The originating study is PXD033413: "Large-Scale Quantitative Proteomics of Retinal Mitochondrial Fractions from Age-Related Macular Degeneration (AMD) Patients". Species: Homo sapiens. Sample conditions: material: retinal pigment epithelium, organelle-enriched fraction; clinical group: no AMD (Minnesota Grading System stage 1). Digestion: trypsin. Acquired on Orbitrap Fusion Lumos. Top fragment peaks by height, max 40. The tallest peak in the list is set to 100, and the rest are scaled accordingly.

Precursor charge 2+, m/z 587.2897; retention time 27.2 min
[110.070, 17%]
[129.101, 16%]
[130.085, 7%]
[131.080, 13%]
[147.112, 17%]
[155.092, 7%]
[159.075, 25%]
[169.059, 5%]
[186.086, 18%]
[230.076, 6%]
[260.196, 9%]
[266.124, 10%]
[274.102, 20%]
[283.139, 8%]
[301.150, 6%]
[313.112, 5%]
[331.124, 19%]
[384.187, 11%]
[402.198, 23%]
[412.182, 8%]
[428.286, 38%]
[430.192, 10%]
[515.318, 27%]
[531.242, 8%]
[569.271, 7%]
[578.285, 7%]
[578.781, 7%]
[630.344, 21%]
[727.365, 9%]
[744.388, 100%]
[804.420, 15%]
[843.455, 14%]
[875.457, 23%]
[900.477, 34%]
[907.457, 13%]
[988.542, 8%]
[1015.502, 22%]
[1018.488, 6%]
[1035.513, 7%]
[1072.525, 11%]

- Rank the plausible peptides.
  TGDGVNDSPALK, 0.99

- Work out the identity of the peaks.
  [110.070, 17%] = ?
[129.101, 16%] = y1-H2O
[130.085, 7%] = y1-NH3
[131.080, 13%] = a2
[147.112, 17%] = y1
[155.092, 7%] = ?
[159.075, 25%] = b2
[169.059, 5%] = ?
[186.086, 18%] = ?
[230.076, 6%] = internal ND
[260.196, 9%] = y2
[266.124, 10%] = ?
[274.102, 20%] = b3
[283.139, 8%] = ?
[301.150, 6%] = ?
[313.112, 5%] = b4-H2O
[331.124, 19%] = b4
[384.187, 11%] = ?
[402.198, 23%] = a5
[412.182, 8%] = b5-H2O
[428.286, 38%] = y4
[430.192, 10%] = b5
[515.318, 27%] = y5
[531.242, 8%] = ?
[569.271, 7%] = ?
[578.285, 7%] = prec-H2O^2+
[578.781, 7%] = prec-NH3^2+
[630.344, 21%] = y6
[727.365, 9%] = y7-NH3
[744.388, 100%] = y7
[804.420, 15%] = ?
[843.455, 14%] = y8
[875.457, 23%] = ?
[900.477, 34%] = y9
[907.457, 13%] = ?
[988.542, 8%] = ?
[1015.502, 22%] = y10
[1018.488, 6%] = ?
[1035.513, 7%] = ?
[1072.525, 11%] = y11

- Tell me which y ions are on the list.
  y1, y2, y4, y5, y6, y7, y8, y9, y10 and y11.

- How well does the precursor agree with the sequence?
  A theoretical m/z of 587.2909 puts the error at -2.1 ppm.

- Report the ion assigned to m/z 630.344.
  That's y6 at m/z 630.344, in other words the last 6 residues (DSPALK), charge 1+.